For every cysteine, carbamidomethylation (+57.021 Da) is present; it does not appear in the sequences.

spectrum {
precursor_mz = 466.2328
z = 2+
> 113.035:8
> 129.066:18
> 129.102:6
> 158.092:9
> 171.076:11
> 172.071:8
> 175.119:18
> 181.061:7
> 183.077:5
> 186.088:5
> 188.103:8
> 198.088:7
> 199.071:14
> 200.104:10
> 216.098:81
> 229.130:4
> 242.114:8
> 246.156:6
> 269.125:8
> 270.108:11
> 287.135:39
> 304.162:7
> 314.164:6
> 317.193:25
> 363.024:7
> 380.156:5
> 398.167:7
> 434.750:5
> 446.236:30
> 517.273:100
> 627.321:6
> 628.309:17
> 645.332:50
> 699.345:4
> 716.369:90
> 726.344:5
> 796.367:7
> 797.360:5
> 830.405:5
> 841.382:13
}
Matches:
#1 TNAQAEAAR | 99%
Chemical formula: C36H62N14O15
Calculated mass: 930.4519 Da
Share of listed intensity explained: 82%
Bonds covered: 8 of 8
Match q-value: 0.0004
Species: Burkholderia thailandensis
Peak identities: y1 175.119 | y2 246.156 | y3 317.193 | y4 446.236 | y5 517.273 | y6 645.332 | y7 716.369 | y8 830.405 | b2 216.098 | b3 287.135 | y1-NH3 158.092 | y2-NH3 229.130 | y6-H2O 627.321 | y6-NH3 628.309 | y6-H2O^2+ 314.164 | y7-NH3 699.345 | b2-H2O 198.088 | b2-NH3 199.071 | b3-H2O 269.125 | b3-NH3 270.108 | b4-NH3 398.167 | a2 188.103 | internal NA 186.088 | internal AQ 200.104

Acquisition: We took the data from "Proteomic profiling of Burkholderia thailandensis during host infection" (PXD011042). Species in the dataset: Homo sapiens and Burkholderia thailandensis. The study applies BONCAT labelling (azidonorleucine incorporated through an engineered methionyl-tRNA synthetase, then biotin click chemistry and streptavidin enrichment) to Burkholderia thailandensis. It profiles the bacterial proteome during infection of A549 human lung epithelial cells and compares it with bacterial monoculture in LB. Input lysates and enriched eluates were analysed, with three biological replicates per condition for the quantitative comparison. Recorded for this sample: extract: total lysate (input); fraction: gel band 10. Protein digestion was performed with trypsin. Analysis was carried out on Q Exactive.